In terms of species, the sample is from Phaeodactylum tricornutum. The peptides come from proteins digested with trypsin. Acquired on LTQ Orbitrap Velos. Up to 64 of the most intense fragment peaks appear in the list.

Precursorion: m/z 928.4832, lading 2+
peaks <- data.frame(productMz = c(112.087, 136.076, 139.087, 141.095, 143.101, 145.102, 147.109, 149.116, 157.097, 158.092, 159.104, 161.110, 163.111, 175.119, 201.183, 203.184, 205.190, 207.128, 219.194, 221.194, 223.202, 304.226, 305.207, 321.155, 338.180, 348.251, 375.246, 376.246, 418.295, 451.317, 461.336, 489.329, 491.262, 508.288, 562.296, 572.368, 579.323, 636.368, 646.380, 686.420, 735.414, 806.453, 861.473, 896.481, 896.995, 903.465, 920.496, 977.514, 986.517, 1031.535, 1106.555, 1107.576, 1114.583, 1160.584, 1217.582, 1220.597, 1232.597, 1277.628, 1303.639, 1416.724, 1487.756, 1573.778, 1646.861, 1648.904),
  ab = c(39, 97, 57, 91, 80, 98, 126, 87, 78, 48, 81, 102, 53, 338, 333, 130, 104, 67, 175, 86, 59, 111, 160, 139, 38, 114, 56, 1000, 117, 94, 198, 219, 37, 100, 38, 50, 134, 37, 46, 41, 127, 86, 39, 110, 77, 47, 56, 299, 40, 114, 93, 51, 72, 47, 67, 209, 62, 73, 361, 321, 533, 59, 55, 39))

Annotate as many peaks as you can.
y1 +R = 175.12 | y2 +Y = 338.18 | y4 +GL = 508.29 | y5 +A = 579.32 | y7 +GV = 735.41 | y8 +A = 806.45 | y9 +N = 920.50 | y10 +G = 977.51 | y11 +E = 1106.56 | y12 +N = 1220.60 | b1 +[iTRAQ8plex]-A = 376.25 | b2 +I = 489.33 | b3 +M[Oxidation] = 636.37 | b10 = 1277.63 | y1-NH3 = 158.09 | y2-NH3 = 321.16 | y4-NH3 = 491.26 | y5-NH3 = 562.30 | y9-NH3 = 903.47 | y13-CH4SO = 1303.64 | y14-CH4SO = 1416.72 | b3-CH4SO = 572.37 | b7-CH4SO = 986.52 | b9-CH4SO = 1114.58 | b9-H2O = 1160.58 | a1 = 348.25 | a2 = 461.34 | p-CH4SO(2+) = 896.48 | internal-GV = 157.10 | immonium R-NH3 = 112.09 | immonium Y = 136.08

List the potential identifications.
* [iTRAQ8plex]-AIM[Oxidation]NEGNAGVAGLYR: 0.99